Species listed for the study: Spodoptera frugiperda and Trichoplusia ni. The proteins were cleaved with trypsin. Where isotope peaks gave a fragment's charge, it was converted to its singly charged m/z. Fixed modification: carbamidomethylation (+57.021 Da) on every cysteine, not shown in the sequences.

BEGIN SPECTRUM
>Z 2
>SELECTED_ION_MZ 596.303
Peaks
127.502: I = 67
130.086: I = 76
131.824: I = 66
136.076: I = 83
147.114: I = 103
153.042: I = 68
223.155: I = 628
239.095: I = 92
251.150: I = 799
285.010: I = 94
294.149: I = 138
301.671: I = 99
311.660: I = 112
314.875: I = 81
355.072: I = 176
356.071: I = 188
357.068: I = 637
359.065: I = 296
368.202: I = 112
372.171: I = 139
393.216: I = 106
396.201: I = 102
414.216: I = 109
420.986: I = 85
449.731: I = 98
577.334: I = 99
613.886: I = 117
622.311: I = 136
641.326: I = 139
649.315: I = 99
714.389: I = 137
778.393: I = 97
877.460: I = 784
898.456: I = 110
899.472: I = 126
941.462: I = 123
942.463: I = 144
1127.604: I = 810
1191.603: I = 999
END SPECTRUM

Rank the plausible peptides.
#1 HLYHALYM(+15.99)K - very high

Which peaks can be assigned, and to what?
y1-NH3	130.086
immonium Y	136.076
y1	147.114
a2	223.155
b2	251.150
y2	294.149
b5^2+	311.660
b6^2+	368.202
y3-CH4SO	393.216
b3-H2O	396.201
b3	414.216
b7^2+	449.731
y5-CH4SO	577.334
b5	622.311
y5	641.326
y6	778.393
y7-CH4SO	877.460
b7	898.456
y7	941.462
y7 13C	942.463
prec	1191.603

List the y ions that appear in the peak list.
y1, y2, y5, y6 and y7.

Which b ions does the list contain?
b2, b3, b5, b6 and b7.

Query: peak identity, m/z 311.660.
The ion at m/z 311.660 is b5^2+, corresponding to the first 5 residues (HLYHA), charge 2+.